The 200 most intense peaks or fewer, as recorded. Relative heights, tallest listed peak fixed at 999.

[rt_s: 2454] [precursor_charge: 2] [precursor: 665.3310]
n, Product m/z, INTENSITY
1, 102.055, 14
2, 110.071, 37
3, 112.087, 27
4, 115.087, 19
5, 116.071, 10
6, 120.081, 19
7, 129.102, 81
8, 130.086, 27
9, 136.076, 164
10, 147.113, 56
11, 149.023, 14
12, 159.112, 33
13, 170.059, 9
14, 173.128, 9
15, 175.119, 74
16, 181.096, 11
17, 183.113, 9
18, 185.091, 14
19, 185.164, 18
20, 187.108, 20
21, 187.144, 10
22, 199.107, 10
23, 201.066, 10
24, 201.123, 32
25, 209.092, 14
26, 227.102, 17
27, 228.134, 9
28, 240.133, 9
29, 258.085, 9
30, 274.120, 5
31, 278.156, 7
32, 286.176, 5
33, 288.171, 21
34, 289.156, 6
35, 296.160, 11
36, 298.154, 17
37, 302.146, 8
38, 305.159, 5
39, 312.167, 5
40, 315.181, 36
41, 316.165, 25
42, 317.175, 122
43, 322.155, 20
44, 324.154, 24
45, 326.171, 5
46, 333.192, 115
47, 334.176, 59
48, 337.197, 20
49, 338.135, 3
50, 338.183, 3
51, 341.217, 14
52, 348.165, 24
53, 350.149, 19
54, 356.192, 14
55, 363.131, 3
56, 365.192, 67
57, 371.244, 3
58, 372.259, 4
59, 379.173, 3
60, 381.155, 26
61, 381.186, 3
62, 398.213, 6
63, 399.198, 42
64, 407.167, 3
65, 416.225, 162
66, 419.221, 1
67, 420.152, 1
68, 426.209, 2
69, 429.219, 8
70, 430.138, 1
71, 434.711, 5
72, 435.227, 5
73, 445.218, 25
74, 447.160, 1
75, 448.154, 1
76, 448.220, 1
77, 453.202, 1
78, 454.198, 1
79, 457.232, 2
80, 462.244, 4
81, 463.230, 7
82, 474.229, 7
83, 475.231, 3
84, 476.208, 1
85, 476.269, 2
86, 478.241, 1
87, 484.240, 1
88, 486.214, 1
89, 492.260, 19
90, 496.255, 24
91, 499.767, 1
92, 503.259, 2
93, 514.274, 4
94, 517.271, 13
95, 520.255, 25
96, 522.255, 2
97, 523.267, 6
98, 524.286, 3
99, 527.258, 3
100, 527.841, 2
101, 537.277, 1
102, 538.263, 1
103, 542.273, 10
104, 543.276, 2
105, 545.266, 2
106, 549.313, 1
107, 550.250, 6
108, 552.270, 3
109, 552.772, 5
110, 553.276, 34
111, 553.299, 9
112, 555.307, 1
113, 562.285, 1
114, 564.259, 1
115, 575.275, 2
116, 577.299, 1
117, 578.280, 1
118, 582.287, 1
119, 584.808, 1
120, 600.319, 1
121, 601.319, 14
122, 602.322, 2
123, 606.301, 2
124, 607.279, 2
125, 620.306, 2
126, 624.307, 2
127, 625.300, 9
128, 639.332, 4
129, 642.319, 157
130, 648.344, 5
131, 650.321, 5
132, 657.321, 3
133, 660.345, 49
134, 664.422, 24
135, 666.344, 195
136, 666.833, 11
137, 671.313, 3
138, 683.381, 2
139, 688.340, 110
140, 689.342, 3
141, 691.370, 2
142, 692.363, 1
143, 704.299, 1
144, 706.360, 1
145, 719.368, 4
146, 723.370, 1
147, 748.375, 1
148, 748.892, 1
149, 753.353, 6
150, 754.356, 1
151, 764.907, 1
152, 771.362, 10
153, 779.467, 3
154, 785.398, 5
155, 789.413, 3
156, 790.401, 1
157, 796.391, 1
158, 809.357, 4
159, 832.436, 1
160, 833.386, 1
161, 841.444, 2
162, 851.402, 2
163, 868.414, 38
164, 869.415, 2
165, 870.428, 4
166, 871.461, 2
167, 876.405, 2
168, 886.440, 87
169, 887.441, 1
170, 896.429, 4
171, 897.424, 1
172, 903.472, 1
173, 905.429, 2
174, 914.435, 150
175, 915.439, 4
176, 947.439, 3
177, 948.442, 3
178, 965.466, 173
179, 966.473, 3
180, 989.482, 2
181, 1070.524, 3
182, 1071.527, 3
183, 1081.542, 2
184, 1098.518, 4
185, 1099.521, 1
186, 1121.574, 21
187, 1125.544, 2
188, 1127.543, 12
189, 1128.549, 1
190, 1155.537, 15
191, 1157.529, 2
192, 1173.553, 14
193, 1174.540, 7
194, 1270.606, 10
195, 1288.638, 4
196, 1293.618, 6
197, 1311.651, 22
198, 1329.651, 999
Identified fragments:
y1 +R	175.119
y4 +PSG	416.225
y5 +E	545.266
y6 +P	642.319
y7 +E	771.362
y8 +P	868.414
y8++	434.711
y9 +P	965.466
y10 +R	1121.574
b2 +(-17.03)-QP	209.092
b3 +R	365.192
b4 +P	462.244
b6 +PE	688.340
b7 +P	785.398
b8 +E	914.435
b10 +PS	1098.518
b11 +G	1155.537
b11++	578.280
y3-NH3	302.146
y4-H2O	398.213
y4-NH3	399.198
y5-H2O	527.258
y6-H2O	624.307
y7-H2O	753.353
y9-H2O++	474.229
y10-NH3++	552.772
b3-NH3	348.165
b4-NH3	445.218
b5-NH3	542.273
b6-NH3	671.313
b8-H2O	896.429
a2	181.096
a3	337.197
a6	660.345
a8	886.440
a10	1070.524
a11	1127.543
precursor	1329.651
internal-PPE	324.154
internal-PPEPE	550.250
E immonium	102.055
R-NH3 immonium	112.087
b5-NH3 isotope	543.276
b6 isotope	689.342
y7-H2O isotope	754.356
y8 isotope	869.415
a8 isotope	887.441
b8 isotope	915.439
y9 isotope	966.473
a10 isotope	1071.527
b10 isotope	1099.521
a11 isotope	1128.549
What it could be:
#1 (-17.03)-QPRPPEPEPSGR [firm]
Monoisotopic mass: 1328.6473 Da; Error: +0.1 ppm; Matched intensity: 57%; Bonds covered: 9 of 11; Source protein: Ceramidase (A0A3Q0KUG7); Taxon: Schistosoma mansoni; Neutral mass: 1328.647 Da; Residues the ladder does not order: Q1-P2, P9-S10

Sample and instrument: Source organism: Schistosoma mansoni. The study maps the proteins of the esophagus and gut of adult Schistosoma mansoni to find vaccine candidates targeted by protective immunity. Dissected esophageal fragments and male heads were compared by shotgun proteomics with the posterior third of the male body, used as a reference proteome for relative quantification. Peptides were produced with trypsin as the protease.